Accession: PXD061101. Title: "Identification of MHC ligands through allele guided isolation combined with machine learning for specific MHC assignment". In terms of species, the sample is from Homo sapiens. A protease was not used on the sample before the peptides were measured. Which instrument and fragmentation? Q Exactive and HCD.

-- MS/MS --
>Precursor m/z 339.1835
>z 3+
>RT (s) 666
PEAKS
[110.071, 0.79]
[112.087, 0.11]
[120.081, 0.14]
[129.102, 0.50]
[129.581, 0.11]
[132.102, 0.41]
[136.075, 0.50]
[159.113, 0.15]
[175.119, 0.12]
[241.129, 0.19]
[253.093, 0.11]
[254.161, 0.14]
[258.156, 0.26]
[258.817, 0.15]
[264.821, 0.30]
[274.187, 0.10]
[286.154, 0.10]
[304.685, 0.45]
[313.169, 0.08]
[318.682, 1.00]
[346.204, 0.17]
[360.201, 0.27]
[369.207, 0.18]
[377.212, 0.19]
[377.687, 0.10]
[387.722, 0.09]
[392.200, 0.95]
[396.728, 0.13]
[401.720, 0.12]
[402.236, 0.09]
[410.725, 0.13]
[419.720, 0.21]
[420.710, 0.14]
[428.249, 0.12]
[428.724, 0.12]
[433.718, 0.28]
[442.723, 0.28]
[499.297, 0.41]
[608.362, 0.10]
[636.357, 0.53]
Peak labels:
immonium H: 110.071
immonium R-NH3: 112.087
b2²⁺: 129.581
y1: 132.102
b2-NH3: 241.129
b2: 258.156
b5²⁺: 318.682
b6²⁺: 392.200
b7-H2O²⁺: 433.718
b7²⁺: 442.723
b4: 499.297
a5: 608.362
b5: 636.357
Ranking:
1) TRLQHM(ox)TL [very strong, 99%]
Elemental formula: C42H74N14O13S | Theoretical neutral mass: 1014.5280 Da | Error: +0.6 ppm | Share of listed intensity explained: 53% | Protein: N-acylneuraminate-9-phosphatase (NANP, Q8TBE9) | Residues: 103-110 | Organism: Homo sapiens | Order not shown by the fragments: T1-R2, L3-Q4